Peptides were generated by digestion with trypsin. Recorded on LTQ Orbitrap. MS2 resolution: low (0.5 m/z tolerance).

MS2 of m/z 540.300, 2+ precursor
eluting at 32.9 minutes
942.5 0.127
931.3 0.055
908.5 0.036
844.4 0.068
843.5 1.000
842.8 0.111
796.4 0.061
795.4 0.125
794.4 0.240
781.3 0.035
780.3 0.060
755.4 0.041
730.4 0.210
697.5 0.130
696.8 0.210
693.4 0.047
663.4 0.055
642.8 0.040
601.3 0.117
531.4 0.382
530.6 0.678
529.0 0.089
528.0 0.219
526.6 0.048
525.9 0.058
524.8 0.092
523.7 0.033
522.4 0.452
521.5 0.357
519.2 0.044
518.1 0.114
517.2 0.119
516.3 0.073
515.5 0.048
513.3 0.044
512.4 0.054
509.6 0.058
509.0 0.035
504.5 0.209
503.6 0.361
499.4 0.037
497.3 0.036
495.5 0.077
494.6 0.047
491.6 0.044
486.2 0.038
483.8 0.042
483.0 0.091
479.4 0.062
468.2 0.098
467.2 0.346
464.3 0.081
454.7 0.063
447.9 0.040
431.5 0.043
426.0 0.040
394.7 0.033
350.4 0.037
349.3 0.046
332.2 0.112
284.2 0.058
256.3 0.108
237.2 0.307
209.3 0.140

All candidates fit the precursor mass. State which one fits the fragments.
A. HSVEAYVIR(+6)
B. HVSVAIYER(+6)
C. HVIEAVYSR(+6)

C, which is HVIEAVYSR(+6). Per candidate, the matched b and y ions number 1 for A, 4 for B and 9 for C.

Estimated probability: 0.99
Peaks accounted for:
* 601.3 = y5
* 730.4 = y6
* 843.5 = y7
* 942.5 = y8
* 237.2 = b2
* 479.4 = b4
* 332.2 = b3-H2O
* 794.4 = b7-H2O
* 209.3 = a2
* 795.4 = b7-H2O+i
* 844.4 = y7+i